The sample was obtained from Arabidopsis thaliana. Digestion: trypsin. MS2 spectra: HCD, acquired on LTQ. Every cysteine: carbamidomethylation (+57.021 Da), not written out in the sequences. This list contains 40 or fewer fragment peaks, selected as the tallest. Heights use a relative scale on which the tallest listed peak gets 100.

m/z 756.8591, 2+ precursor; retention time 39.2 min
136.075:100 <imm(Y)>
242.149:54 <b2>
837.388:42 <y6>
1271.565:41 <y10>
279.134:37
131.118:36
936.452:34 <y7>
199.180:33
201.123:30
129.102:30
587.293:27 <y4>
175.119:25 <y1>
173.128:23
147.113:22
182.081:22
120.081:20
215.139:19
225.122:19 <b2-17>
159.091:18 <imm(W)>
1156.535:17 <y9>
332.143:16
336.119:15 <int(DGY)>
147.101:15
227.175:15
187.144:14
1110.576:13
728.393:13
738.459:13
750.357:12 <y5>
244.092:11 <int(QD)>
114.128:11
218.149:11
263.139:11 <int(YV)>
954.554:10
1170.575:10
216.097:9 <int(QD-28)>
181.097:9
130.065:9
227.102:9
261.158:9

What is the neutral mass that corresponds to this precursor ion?
The m/z less the proton mass (1.00728), all multiplied by 2, is 1511.704 Da.

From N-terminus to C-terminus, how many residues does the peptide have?
A total of 12 residues.

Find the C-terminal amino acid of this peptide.
Arginine (R).

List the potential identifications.
1. LQDGYVSYPWER	99%